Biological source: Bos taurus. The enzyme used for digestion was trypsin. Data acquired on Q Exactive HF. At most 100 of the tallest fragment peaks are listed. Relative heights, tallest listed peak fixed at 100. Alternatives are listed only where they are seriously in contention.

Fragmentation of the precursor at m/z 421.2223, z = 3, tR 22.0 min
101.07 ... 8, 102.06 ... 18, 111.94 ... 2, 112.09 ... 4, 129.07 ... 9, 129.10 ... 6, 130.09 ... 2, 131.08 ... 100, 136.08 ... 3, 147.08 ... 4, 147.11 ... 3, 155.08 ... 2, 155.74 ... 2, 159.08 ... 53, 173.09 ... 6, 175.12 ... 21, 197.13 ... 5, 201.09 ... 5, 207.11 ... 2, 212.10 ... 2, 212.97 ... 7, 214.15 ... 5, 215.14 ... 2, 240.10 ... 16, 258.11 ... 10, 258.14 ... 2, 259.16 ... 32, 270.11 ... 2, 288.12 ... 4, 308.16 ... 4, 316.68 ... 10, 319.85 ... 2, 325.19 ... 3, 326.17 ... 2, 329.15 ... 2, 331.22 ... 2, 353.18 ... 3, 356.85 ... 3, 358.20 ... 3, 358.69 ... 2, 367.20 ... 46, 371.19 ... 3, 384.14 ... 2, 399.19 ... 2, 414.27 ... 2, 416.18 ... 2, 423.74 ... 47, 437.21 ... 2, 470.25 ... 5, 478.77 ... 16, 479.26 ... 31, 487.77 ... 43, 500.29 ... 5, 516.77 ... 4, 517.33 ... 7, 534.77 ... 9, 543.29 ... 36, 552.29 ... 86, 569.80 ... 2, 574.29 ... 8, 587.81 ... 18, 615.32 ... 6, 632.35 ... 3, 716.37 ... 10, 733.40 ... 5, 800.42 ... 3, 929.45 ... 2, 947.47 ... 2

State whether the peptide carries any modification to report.
Modifications to report: none.

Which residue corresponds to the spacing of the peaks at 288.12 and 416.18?
The distance between the peaks is 128.06, which fits the residue mass of glutamine (Q), 128.06.

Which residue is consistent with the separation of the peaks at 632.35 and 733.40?
The observed gap, 101.05, agrees with the residue mass of threonine (T), 101.05.

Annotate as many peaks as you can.
ion	m/z
imm Q	101.07
imm E	102.06
imm R-NH3	112.09
a2	131.08
b2	159.08
internal-AE-CO	173.09
y1	175.12
internal-IT-H2O	197.13
internal-AE	201.09
internal-IT	215.14
internal-EQ-H2O	240.10
internal-EQ	258.11
y4 2+	259.16
b3-H2O	270.11
b3	288.12
y5-NH3 2+	308.16
y5 2+	316.68
y2	331.22
internal-EQI-H2O	353.18
y6-H2O 2+	358.20
y6-NH3 2+	358.69
y6 2+	367.20
internal-EQI	371.19
b4	416.18
y7 2+	423.74
y8-H2O 2+	478.77
y8-NH3 2+	479.26
y8 2+	487.77
y4-NH3	500.29
y9-H2O 2+	543.29
y9 2+	552.29
y10 2+	587.81
y5-NH3	615.32
y5	632.35
y6-NH3	716.37
y6	733.40

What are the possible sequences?
SAEQITDSVRR
Confidence: firm

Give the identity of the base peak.
The signal at m/z 131.08 is annotated a2: the first 2 residues (SA), charge 1+, minus CO.

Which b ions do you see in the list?
b2, b3 and b4.